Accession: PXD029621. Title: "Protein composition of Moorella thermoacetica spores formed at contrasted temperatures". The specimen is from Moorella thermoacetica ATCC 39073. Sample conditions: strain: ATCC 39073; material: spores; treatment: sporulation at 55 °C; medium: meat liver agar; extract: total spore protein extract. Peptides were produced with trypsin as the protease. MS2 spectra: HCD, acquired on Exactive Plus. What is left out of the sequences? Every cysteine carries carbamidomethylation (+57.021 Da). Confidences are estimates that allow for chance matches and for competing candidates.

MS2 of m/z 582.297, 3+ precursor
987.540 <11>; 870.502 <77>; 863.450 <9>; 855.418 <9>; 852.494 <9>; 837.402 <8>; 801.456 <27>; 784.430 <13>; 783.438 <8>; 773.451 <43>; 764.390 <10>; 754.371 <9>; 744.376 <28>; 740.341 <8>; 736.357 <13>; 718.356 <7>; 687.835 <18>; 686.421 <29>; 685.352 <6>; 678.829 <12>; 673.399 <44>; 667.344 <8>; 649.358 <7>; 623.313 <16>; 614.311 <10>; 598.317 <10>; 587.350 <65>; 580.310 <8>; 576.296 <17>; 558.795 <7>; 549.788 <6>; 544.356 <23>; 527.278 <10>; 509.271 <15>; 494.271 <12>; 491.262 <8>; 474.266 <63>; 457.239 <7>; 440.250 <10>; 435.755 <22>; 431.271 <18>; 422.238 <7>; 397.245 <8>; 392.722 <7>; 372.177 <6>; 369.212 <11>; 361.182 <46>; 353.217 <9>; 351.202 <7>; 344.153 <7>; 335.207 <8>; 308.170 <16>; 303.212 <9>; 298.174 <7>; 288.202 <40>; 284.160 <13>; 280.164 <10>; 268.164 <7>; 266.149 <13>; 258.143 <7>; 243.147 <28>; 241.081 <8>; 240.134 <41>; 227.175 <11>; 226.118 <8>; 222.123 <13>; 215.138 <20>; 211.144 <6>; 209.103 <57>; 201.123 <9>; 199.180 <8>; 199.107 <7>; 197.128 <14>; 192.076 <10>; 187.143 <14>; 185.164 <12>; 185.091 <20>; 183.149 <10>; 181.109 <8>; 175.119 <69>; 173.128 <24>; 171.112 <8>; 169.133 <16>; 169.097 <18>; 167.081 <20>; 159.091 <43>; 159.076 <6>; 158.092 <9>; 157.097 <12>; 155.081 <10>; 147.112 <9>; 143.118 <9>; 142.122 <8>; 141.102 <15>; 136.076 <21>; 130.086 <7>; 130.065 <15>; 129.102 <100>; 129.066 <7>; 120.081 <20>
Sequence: EKLEEEWQELQKR, 90%
Explained intensity: 28%
Bonds covered: 11 of 12
Measured neutral mass: 1743.869 Da
Order taken from the database: E1-K2
Annotated peaks: 158.092 [y1-NH3], 159.091 [imm(W)], 175.119 [y1], 240.134 [b2-H2O], 258.143 [b2], 303.212 [y2], 353.217 [b3-H2O], 372.177 [LEE internal], 392.722 [y6-NH3++], 431.271 [y3], 494.271 [y7++], 544.356 [y4], 549.788 [y8-H2O++], 558.795 [y8++], 576.296 [precursor-H2O+++], 614.311 [y9-H2O++], 623.313 [y9++], 673.399 [y5], 678.829 [y10-H2O++], 687.835 [y10++], 740.341 [b6-H2O], 744.376 [y11++], 783.438 [y6-H2O], 784.430 [y6-NH3], 801.456 [y6], 987.540 [y7]
Probably mixed in: APVTASASSTPSVIIGER [z=3] - 169.097 [b2], 268.164 [b3], 361.182 [y3], 369.212 [b4], 440.250 [b5], 474.266 [y4], 527.278 [b6], 587.350 [y5], 598.317 [b7], 685.352 [b8], 686.421 [y6], 773.451 [y7], 870.502 [y8]